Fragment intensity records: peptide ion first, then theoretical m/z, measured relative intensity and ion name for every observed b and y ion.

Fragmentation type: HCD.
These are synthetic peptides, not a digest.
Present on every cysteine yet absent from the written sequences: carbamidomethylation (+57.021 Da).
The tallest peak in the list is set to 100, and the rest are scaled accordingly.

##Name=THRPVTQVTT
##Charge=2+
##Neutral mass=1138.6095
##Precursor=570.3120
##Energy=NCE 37
# mass/charge	Relative	ion
120.066	25	y1
221.113	33	y2
239.114	23	b2
296.172	8	b5 2+
346.696	15	b6 2+
395.215	13	b3
410.725	70	b7 2+
591.336	9	b5
648.356	9	y6
692.384	22	b6
820.442	100	b7
901.510	9	y8
919.511	30	b8

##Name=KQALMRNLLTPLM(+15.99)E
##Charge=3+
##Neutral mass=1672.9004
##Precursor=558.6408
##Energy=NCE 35
# mass/charge	Relative	ion
148.060	46	y1
257.161	3	b2
295.096	56	y2
328.198	2	b3
408.180	4	y3
421.737	3	b7 2+
478.279	21	b8 2+
505.233	11	y4
534.821	25	b9 2+
585.345	100	b10 2+
606.280	3	y5
633.871	35	b11 2+
690.413	31	b12 2+
763.931	2	b13 2+
832.448	1	y7
955.551	2	b8
1068.635	6	b9
1169.682	10	b10

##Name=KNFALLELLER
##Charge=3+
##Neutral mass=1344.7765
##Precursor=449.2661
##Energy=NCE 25
# mass/charge	Relative	ion
175.119	15	y1
209.126	6	y3 2+
231.129	1	b4 2+
243.145	2	b2
265.668	11	y4 2+
304.162	33	y2
344.213	3	b6 2+
386.732	5	y6 2+
390.214	2	b3
408.734	4	b7 2+
417.246	76	y3
461.251	22	b4
530.330	83	y4
574.335	100	b5
659.372	74	y5
687.419	39	b6
772.456	14	y6
816.461	33	b7
929.545	6	b8

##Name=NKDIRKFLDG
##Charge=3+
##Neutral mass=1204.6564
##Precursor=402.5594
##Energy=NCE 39
# mass/charge	Relative	ion
191.066	100	y2
243.145	40	b2
304.150	2	y3
314.182	6	b5 2+
358.172	64	b3
378.230	10	b6 2+
424.753	37	y7 2+
451.764	10	b7 2+
482.267	13	y8 2+
579.314	5	y5
627.357	7	b5
735.415	9	y6
755.452	9	b6
848.499	22	y7
902.521	3	b7
963.526	9	y8

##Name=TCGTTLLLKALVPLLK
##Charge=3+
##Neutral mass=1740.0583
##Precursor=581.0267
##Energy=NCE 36
# mass/charge	Relative	ion
147.113	26	y1
187.144	3	y3 2+
260.197	33	y2
262.086	21	b2
319.107	5	b3
373.281	3	y3
420.155	4	b4
441.313	4	y8 2+
470.334	100	y4
554.397	2	y10 2+
569.402	11	y5
610.939	5	y11 2+
634.286	2	b6
661.463	3	y12 2+
682.486	12	y6
711.987	2	y13 2+
740.497	13	y14 2+
753.523	38	y7
820.513	2	y15 2+
881.618	29	y8
994.702	20	y9
1107.786	10	y10